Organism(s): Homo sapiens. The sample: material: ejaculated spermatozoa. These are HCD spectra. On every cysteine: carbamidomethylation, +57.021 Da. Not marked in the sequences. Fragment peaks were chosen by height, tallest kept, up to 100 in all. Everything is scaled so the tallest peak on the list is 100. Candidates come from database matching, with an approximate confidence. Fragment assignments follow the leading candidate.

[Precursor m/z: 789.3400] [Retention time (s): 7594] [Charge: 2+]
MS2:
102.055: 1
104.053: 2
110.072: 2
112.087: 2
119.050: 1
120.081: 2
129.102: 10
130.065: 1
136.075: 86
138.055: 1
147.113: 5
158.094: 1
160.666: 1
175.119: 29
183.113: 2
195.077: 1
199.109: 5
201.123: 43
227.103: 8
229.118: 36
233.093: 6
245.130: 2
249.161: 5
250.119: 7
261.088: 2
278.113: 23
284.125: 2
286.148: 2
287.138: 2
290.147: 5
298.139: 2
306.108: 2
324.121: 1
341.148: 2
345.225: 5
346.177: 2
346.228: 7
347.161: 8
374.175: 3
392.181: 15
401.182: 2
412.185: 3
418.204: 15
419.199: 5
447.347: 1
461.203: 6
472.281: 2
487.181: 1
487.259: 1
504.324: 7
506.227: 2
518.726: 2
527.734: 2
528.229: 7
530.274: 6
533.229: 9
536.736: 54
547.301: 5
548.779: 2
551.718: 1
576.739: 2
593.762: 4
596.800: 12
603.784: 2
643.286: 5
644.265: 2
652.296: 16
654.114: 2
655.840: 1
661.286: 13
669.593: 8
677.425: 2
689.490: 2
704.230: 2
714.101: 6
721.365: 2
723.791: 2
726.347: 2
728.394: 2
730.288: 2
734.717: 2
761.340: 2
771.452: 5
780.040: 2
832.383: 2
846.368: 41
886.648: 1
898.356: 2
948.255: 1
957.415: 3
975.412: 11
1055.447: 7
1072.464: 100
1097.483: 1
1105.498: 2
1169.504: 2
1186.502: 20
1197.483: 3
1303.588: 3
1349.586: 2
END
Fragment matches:
175.119,y1 +R
290.147,y2 +D
418.204,y3 +Q
533.229,y4 +D
661.286,y5 +Q
846.368,y7 +GQ
975.412,y8 +E
1072.464,y9 +P
536.736,y9++
1186.502,y10 +N
593.762,y10++
229.118,b2 +DL
392.181,b3 +Y
506.227,b4 +N
158.094,y1-NH3
401.182,y3-NH3
643.286,y5-H2O
644.265,y5-NH3
1055.447,y9-NH3
527.734,y9-H2O++
528.229,y9-NH3++
374.175,b3-H2O
201.123,a2
199.109,int PE-CO
227.103,int PE
250.119,int YN-CO
278.113,int YN
284.125,int PEG
341.148,int NPE
412.185,int PEGQ
487.181,int QDQD
102.055,imm(E)
112.087,imm(R-NH3)
136.075,imm(Y)
Proposed peptide: DLYNPEGQQDQDR [probable, 90%]
Modifications: none | Chemical formula: C64H96N20O27 | Calculated monoisotopic mass: 1576.6754 Da | Mass error: -6.3 ppm | Share of listed intensity explained: 73% | Precursor neutral mass: 1576.665 Da | Order not shown by the fragments: D1-L2, G7-Q8